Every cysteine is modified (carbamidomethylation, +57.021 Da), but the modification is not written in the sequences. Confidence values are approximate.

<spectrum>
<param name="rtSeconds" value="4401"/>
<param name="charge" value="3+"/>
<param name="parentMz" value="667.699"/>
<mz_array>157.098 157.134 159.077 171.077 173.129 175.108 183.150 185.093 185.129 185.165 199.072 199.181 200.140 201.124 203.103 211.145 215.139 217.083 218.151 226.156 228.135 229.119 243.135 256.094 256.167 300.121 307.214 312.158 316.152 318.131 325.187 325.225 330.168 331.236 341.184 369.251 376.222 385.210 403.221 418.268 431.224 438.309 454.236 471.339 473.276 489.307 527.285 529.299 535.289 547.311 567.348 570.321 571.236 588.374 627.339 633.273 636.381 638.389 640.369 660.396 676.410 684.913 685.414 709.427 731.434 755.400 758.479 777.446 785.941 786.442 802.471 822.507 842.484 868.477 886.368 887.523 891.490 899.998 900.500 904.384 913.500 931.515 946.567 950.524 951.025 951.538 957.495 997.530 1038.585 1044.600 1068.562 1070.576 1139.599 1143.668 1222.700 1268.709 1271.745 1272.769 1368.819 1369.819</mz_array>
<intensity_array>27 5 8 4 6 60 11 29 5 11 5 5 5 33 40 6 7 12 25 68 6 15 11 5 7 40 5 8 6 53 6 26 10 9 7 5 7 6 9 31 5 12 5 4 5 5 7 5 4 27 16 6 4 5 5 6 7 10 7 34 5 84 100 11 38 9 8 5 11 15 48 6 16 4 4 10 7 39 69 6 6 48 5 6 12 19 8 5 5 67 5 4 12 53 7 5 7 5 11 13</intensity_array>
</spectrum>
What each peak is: int. AL-CO = 157.13, a2 = 175.11, b2-H2O = 185.09, int. AL = 185.13, int. TD-H2O = 199.07, y2-H2O = 200.14, y2-NH3 = 201.12, b2 = 203.10, int. LE-CO = 215.14, int. TD = 217.08, y2 = 218.15, int. PK = 226.16, int. DL = 229.12, int. LE = 243.14, int. AAL = 256.17, b3-H2O = 300.12, int. TDL-H2O = 312.16, int. DLS = 316.15, b3 = 318.13, int. PKV = 325.23, int. TDL = 330.17, y3 = 331.24, int. DPK = 341.18, int. LEAA = 385.21, y4 = 418.27, int. PKVL = 438.31, b10-NH3++ = 527.29, y5-H2O = 529.30, y5 = 547.31, b6 = 633.27, y12++ = 636.38, int. PKVLEA = 638.39, y6 = 660.40, y13++ = 684.91, y13++ M+1 = 685.41, y7 = 731.43, y15++ = 785.94, y15++ M+1 = 786.44, y8 = 802.47, y16++ = 842.48, y17-NH3++ = 891.49, y17++ = 900.00, y17++ M+1 = 900.50, y9-H2O = 913.50, y9 = 931.52, y18++ = 950.52, y18++ M+1 = 951.03, b9 = 957.50, y10 = 1044.60, b10 = 1070.58, y11 = 1143.67, y13 = 1368.82, y13 M+1 = 1369.82
Peptide matches: {"TTDLSDPKVLEAALESLAK": 0.99}
PTMs: none
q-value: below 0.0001
Precursor neutral mass: 2000.075 Da
Order not shown by the fragments: S5-D6, A18-K19

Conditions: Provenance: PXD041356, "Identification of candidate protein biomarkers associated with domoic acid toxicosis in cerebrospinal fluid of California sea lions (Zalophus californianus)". Source species: Zalophus californianus. Conditions of this sample: material: cerebrospinal fluid; setting: stranded animals in rehabilitation, collected post-mortem. Proteolysis was carried out with trypsin. The instrument in this experiment was Orbitrap Fusion Lumos.